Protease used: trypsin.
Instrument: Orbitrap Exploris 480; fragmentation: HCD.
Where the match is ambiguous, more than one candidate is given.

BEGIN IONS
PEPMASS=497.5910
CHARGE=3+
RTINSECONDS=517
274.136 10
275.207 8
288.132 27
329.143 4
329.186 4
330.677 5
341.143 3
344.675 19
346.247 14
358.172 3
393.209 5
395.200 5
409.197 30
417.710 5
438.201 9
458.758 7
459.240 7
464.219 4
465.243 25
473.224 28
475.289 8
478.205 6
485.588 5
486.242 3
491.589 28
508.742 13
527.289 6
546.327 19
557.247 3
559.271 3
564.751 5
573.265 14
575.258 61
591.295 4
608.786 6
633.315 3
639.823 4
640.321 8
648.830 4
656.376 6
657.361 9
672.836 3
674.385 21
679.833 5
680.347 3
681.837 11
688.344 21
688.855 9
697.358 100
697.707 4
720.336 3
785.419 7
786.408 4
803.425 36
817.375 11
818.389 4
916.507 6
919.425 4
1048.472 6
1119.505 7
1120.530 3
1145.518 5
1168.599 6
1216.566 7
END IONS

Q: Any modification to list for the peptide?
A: The answer is no.

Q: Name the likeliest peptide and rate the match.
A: {"PPQDHIEQAEAKK": "99%"}

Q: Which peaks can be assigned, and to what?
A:
- y2, 275.207
- b5++, 288.132
- y6-NH3++, 329.186
- int. PQD, 341.143
- b6++, 344.675
- y3, 346.247
- y7-H2O++, 393.209
- b7++, 409.197
- b4, 438.201
- y8++, 458.758
- b8-H2O++, 464.219
- y12+++, 465.243
- b8++, 473.224
- y4, 475.289
- int. PQDH, 478.205
- prec-H2O+++, 491.589
- b9++, 508.742
- y9++, 527.289
- y5, 546.327
- b5-H2O, 557.247
- b10-NH3++, 564.751
- b10++, 573.265
- b5, 575.258
- b11++, 608.786
- y11-H2O++, 639.823
- y11-NH3++, 640.321
- y11++, 648.830
- y6-H2O, 656.376
- y6-NH3, 657.361
- b12++, 672.836
- y6, 674.385
- b6, 688.344
- y12-NH3++, 688.855
- y12++, 697.358
- int. PQDHIE, 720.336
- y7-H2O, 785.419
- y7-NH3, 786.408
- y7, 803.425
- b7, 817.375
- y8, 916.507
- b10, 1145.518
- y10, 1168.599
- b11, 1216.566